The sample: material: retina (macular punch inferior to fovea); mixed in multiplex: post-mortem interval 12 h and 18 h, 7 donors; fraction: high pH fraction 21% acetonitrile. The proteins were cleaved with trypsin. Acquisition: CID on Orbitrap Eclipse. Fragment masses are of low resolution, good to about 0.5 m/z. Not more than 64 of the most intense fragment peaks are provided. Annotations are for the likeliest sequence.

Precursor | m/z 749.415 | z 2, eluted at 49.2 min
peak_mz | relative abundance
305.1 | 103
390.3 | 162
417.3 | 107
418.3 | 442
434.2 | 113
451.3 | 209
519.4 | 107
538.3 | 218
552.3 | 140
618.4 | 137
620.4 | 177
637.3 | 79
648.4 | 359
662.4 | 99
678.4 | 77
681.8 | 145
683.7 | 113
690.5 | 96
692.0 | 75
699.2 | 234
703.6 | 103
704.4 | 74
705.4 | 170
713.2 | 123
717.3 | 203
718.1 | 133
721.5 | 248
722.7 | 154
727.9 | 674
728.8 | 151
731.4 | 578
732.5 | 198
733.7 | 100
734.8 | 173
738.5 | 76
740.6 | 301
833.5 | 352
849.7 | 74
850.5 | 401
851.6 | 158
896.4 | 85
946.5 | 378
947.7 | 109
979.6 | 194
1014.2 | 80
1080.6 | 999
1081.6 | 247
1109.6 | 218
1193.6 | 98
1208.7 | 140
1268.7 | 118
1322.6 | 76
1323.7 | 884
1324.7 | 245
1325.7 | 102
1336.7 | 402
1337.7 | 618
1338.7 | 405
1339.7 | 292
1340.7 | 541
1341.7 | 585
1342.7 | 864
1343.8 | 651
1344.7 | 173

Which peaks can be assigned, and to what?
390.3 is a(1) | 418.3 is b(1) | 519.4 is b(2) | 552.3 is y(4) | 620.4 is a(3) | 648.4 is b(3) | 705.4 is b(4) | 740.6 is precursor-H2O(2+) | 833.5 is b(5) | 850.5 is y(7) | 851.6 is y(7)+i | 946.5 is b(6) | 947.7 is b(6)+i | 979.6 is y(8) | 1080.6 is y(9) | 1081.6 is y(9)+i | 1109.6 is b(7) | 1208.7 is b(8) | 1323.7 is b(9) | 1324.7 is b(9)+i

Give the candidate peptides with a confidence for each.
1) [TMTpro]-ITEGQIYVDR 0.99

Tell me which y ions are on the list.
y4, y7, y8 and y9.

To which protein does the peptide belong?
V-type proton ATPase subunit B, kidney isoform (ATP6V1B1, P15313), residues 366 to 375; number of other genes with the same peptide: 1.

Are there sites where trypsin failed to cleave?
No missed cleavages.

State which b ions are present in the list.
b1, b2, b3, b4, b5, b6, b7, b8 and b9.